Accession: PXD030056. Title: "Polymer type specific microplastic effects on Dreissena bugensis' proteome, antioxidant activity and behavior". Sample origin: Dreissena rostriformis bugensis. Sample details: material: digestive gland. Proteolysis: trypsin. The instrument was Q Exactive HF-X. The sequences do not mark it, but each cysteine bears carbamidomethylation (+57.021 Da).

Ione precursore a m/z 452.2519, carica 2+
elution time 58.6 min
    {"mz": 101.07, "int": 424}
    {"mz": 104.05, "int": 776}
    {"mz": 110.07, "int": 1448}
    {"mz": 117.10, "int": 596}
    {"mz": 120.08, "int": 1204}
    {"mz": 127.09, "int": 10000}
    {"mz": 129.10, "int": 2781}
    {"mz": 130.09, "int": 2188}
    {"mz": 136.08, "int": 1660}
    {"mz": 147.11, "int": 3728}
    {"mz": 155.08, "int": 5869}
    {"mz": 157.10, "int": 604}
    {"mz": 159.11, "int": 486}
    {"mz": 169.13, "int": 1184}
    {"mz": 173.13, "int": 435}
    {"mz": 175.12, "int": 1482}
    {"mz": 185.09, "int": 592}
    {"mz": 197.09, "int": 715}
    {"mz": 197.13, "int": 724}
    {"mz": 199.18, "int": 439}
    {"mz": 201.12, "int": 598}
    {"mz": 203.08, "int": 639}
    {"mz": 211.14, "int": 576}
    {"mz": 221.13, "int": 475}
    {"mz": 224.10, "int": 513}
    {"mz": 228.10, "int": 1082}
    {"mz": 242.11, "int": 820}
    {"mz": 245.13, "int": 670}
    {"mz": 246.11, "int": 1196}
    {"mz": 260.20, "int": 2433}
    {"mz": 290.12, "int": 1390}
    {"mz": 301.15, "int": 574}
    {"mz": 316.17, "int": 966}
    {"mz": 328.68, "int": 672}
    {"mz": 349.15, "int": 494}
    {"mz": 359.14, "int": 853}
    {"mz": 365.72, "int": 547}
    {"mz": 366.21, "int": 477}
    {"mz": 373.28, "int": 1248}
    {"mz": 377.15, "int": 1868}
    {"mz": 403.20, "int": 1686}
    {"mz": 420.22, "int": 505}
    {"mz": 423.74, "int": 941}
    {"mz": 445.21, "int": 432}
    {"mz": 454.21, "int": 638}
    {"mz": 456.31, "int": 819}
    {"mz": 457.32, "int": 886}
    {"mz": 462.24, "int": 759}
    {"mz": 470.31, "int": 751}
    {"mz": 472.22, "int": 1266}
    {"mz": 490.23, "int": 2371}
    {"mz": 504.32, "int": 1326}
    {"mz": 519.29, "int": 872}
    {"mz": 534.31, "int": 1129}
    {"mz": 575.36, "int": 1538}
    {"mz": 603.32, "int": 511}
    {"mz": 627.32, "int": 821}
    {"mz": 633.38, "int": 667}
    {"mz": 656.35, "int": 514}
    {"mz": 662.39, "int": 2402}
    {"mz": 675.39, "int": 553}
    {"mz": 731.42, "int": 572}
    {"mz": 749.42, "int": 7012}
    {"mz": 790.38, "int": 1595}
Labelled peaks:
147.11 y(1) +K
260.20 y(2) +I
373.28 y(3) +L
504.32 y(4) +M
575.36 y(5) +A
662.39 y(6) +S
749.42 y(7) +S
423.74 y(8)++ +P
155.08 b(2) +GP
242.11 b(3) +S
129.10 y(1)-H2O
130.09 y(1)-NH3
731.42 y(7)-H2O
366.21 y(7)-H2O++
224.10 b(3)-H2O
127.09 a(2)
157.10 int. PS-CO
185.09 int. PS
203.08 int. AM
228.10 int. SSA-H2O
245.13 int. ML
246.11 int. SSA
290.12 int. SAM
316.17 int. AML
377.15 int. SSAM
403.20 int. SAML
104.05 immonium M
Match: GPSSAMLIK
ID confidence: very strong
Mods: none
Elemental formula: C39H70N10O12S
Calculated mass: 902.4895 Da
Share of listed intensity explained: 64%
Cleavages seen: 8 of 8
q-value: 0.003
Protein: alpha-mannosidase (DPMN_035724, A0A9D4M9P2)
Residues: 975-983
Neutral mass: 902.489 Da
Termini: one end was not made by the enzyme